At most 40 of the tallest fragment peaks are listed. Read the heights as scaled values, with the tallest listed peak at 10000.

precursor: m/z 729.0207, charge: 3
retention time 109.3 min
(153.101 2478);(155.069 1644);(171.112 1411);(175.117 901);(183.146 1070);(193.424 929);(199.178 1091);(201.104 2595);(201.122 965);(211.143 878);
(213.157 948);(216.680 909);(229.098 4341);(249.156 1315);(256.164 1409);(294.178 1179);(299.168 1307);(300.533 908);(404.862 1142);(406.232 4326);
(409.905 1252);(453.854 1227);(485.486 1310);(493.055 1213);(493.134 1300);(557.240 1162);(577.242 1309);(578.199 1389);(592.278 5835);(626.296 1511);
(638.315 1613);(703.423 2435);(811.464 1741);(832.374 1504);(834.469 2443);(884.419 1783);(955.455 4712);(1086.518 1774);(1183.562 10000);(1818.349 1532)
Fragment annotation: [(294.178, "y(2) +FK"), (884.419, "y(6)"), (955.455, "y(7) +A"), (1086.518, "y(8) +M"), (1183.562, "y(9) +P"), (592.278, "y(9)²⁺"), (171.112, "b(2) +GI"), (832.374, "b(8)"), (153.101, "b(2)-H2O")]
Putative peptide: GILSC(pam)EASAVPMAEFQWFK (good)
Error: +0.9 ppm | Matched intensity: 39% | Bonds covered: 7 of 18 | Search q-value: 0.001 | Protein match: Opioid-binding protein/cell adhesion molecule (OPCML, Q14982) | Protein positions: 240-258 | Protein's organism: Homo sapiens | Order not shown by the fragments: G1-I2, L3-S8, A9-V10, E14-W17, F18-K19

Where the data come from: Taxonomy: Homo sapiens. The sample: material: brain tissue, Brodmann area 39; extract: sarkosyl-insoluble fraction; clinical group: Pick's disease. Cleaved with trypsin. Spectra from Q Exactive HF, fragmentation method HCD.